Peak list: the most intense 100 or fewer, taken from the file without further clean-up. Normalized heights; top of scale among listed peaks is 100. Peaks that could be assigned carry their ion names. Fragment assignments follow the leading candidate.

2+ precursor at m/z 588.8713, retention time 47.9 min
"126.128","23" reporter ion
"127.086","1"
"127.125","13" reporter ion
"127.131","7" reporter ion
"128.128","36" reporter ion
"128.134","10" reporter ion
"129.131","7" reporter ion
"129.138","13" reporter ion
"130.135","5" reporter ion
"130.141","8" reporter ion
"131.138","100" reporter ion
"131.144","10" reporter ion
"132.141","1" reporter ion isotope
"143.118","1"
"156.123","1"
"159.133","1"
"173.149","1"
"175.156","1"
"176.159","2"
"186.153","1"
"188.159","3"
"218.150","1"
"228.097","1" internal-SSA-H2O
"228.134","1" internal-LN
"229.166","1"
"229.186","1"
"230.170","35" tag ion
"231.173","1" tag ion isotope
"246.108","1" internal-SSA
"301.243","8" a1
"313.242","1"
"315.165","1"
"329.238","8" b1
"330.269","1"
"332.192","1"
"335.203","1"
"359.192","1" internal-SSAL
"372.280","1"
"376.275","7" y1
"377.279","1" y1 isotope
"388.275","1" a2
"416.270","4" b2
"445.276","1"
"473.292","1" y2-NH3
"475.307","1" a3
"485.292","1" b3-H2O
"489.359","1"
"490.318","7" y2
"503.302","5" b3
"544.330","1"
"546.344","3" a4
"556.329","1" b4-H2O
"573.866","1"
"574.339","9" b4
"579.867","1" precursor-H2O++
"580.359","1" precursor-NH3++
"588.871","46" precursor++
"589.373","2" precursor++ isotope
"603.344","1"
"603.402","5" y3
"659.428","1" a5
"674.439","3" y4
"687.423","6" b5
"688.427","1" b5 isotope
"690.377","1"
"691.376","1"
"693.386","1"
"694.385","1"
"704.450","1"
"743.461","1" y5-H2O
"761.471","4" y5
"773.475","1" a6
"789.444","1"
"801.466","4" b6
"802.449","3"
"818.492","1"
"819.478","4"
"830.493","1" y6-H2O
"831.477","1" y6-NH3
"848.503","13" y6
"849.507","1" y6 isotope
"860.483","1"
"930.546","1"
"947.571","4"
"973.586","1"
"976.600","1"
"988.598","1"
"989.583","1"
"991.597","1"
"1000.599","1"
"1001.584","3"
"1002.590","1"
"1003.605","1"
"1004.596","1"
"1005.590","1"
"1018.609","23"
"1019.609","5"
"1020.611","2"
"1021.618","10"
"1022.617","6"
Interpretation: (tmt)-VSSALNK(tmt)
Confidence in the match: firm, 99%
Mods: a TMT 6/10/11-plex tag on the N-terminus and a TMT 6/10/11-plex tag on K7; Calculated mass: 1175.7280 Da; Matched intensity: 83%; Backbone bonds with an ion: 6 of 6; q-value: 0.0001; From protein: RE40518p (TwdlM, Q9VBE2); Species: Drosophila melanogaster; Measured neutral mass: 1175.728 Da; Residues the ladder does not order: none

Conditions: Sampled organism(s): Drosophila melanogaster. The study asks how the Cul4-DDB1 substrate receptor BRWD3 controls H3K4 methylation in Drosophila. Anti-HA immunoprecipitates from embryos expressing BRWD3-HA and from Oregon-R control embryos (three biological replicates each) were TMT-labelled, pooled and analysed together to find BRWD3 interactors. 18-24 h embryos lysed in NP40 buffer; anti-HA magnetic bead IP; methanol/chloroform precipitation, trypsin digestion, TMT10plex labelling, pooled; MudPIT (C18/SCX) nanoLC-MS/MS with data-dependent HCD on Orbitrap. Recorded for this sample: material: embryos; time: 18-24 h after egg laying; extract: anti-HA immunoprecipitation; mixed conditions: BRWD3-HA IP and Oregon-R control IP, 3 replicates each. Proteins were digested with trypsin. Instrument = Orbitrap Fusion; fragmentation = HCD.